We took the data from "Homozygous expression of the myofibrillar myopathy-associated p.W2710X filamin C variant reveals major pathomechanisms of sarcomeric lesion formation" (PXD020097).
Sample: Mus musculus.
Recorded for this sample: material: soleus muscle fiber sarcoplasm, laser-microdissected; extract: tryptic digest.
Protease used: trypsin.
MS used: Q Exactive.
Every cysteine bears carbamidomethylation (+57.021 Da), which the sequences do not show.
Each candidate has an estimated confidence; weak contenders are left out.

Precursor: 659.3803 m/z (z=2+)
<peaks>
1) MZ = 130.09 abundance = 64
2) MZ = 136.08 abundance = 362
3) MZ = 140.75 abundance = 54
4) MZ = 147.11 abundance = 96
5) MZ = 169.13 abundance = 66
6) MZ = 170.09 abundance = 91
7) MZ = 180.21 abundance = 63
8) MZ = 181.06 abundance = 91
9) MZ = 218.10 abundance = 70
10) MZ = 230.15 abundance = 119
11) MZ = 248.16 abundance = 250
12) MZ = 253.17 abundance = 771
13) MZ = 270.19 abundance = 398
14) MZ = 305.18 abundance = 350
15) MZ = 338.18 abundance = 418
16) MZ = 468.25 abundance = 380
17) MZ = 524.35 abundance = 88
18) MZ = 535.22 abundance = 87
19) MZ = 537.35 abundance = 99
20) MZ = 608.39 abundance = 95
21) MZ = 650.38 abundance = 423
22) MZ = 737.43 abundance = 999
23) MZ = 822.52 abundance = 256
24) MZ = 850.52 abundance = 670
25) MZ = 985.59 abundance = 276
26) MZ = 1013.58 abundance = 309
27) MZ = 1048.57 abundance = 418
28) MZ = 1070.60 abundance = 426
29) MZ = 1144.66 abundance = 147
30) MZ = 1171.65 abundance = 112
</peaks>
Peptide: LRPVAAE[Methyl]VYGTK
Estimated probability: 30%
Competing matches: none found
Assignments:
130.09 y1-NH3
136.08 imm(Y)
147.11 y1
230.15 y2-H2O
248.16 y2
253.17 b2-NH3
270.19 b2
305.18 y3
468.25 y4
537.35 b5
608.39 b6
650.38 p-H2O²⁺
822.52 a8
850.52 b8
985.59 a9
1013.58 b9
1048.57 y10
1070.60 b10
1171.65 b11